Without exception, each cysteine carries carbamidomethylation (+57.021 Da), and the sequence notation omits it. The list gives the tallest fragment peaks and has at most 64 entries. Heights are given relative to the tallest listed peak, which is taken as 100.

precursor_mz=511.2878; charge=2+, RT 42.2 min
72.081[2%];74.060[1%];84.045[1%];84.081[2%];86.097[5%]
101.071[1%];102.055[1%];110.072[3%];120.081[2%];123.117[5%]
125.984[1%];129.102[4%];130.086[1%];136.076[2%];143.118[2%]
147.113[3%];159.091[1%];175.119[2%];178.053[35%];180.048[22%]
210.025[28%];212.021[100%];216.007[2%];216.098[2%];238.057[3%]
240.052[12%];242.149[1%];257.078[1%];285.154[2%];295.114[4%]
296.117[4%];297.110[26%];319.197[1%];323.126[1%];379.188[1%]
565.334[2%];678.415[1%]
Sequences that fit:
#1 TNQIFVTAK, 90%
Chemical formula: C46H76N12O14
Precursor mass error: +0.6 ppm
Explained intensity: 10%
Cleavages seen: 5 of 8
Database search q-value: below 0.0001
Precursor neutral mass: 1020.561 Da
Stretches of unproven order: T1-N2, F5-V6, T7-A8
Peaks accounted for: Imm-V at 72.081, a1 at 74.060, Imm-Q-NH3 at 84.045, Imm-K-NH3 at 84.081, Imm-L/I at 86.097, Imm-Q at 101.071, Imm-F at 120.081, y1-H2O at 129.102, y1-NH3 at 130.086, y1 at 147.113, b2 at 216.098, y3 at 319.197, y5 at 565.334, y6 at 678.415

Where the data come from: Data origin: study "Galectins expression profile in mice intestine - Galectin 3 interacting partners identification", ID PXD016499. organism=Mus musculus. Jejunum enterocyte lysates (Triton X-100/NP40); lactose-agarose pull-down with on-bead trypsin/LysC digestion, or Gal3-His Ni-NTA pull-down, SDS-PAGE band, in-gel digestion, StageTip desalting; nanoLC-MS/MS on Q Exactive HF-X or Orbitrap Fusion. Conditions of this sample: strain: C57BL/6; material: jejunum enterocytes. Digestion: trypsin. Fragmentation: HCD.